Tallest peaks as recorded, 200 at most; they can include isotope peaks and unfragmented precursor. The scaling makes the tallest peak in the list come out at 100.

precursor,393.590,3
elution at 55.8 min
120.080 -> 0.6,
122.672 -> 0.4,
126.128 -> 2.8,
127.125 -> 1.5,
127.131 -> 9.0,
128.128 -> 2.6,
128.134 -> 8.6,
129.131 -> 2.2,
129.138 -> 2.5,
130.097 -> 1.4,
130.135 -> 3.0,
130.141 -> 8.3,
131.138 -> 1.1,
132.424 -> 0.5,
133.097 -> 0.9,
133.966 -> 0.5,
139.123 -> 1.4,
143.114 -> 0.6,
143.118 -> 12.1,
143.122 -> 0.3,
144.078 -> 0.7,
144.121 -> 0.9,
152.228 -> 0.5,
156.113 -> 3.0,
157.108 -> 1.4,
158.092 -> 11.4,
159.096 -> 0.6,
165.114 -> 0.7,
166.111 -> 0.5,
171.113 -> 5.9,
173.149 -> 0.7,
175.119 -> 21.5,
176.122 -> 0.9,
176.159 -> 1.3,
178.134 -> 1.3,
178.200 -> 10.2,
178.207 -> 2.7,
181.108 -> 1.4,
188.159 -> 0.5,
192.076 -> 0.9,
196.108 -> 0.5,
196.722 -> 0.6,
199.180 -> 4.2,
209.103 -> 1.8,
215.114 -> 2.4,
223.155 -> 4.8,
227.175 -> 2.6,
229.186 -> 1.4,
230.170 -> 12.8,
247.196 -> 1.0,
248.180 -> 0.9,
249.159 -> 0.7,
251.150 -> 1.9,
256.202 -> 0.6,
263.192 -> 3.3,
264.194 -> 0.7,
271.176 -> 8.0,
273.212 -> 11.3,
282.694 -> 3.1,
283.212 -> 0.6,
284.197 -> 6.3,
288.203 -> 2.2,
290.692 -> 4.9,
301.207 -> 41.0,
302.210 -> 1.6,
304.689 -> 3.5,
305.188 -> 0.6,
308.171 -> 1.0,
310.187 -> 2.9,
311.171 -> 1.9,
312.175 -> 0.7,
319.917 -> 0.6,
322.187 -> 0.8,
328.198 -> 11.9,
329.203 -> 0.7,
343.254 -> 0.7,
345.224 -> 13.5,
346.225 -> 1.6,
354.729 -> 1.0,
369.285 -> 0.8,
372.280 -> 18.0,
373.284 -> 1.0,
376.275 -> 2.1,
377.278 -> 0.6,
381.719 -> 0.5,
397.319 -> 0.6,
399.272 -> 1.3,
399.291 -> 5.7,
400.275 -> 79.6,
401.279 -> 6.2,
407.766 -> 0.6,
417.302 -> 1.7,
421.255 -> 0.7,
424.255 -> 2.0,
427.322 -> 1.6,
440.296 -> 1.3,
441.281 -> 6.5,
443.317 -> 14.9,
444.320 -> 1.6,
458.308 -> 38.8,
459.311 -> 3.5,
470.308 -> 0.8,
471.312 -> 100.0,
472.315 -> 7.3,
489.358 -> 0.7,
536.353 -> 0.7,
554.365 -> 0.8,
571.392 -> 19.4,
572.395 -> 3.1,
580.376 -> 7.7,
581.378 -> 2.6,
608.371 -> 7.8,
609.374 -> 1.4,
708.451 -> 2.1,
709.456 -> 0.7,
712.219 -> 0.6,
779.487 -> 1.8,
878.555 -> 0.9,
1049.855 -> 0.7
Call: (+229.16)-AVAHILGIR, near certain
Modified residues: a TMT 6/10/11-plex tag on the N-terminus
Formula: C51[13C]4H96N15[15N]O12
Calculated monoisotopic mass: 1177.7498 Da
Bonds covered: 8 of 8
Source protein: Fatty acid synthase (Fasn, P19096)
Residues: 2124-2132
Matched peaks:
mz,ion
175.119,y1
288.203,y2
345.224,y3
458.308,y4
571.392,y5
708.451,y6
354.729,y6++
779.487,y7
878.555,y8
301.207,b1
400.275,b2
471.312,b3
608.371,b4
304.689,b4++
157.108,y1-H2O
158.092,y1-NH3
271.176,y2-NH3
328.198,y3-NH3
440.296,y4-H2O
441.281,y4-NH3
554.365,y5-NH3
273.212,a1
372.280,a2
443.317,a3
580.376,a4
143.118,int(VA-CO)
171.113,int(VA)
181.108,int(AH-CO)
199.180,int(IL-CO)
209.103,int(AH)
223.155,int(HI-CO)
227.175,int(IL)
251.150,int(HI)
284.197,int(ILG)
308.171,int(VAH)
322.187,int(AHI)
421.255,int(VAHI)
230.170,tag ion
126.128,tag reporter
127.125,tag reporter
127.131,tag reporter
128.128,tag reporter
128.134,tag reporter
129.131,tag reporter
129.138,tag reporter
130.135,tag reporter
130.141,tag reporter
131.138,tag reporter
144.121,int(VA-CO) M+1
159.096,y1-NH3 M+1
176.122,y1 M+1
302.210,b1 M+1
305.188,b4++ M+1
329.203,y3-NH3 M+1
346.225,y3 M+1
373.284,a2 M+1
401.279,b2 M+1
444.320,a3 M+1
459.311,y4 M+1
472.315,b3 M+1
572.395,y5 M+1
581.378,a4 M+1
609.374,b4 M+1
709.456,y6 M+1

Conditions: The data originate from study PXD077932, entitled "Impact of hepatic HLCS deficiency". Taxon: Mus musculus. The sample: run type: fraction series; material: liver; genotype: Hlcs floxed; time: 24 h fasted; tmt mix: eGFP-injected control and iCre-injected Hlcs liver knockout; fraction: 24. Protease used: trypsin. MS instrument: Orbitrap Fusion Lumos | fragmentation: HCD.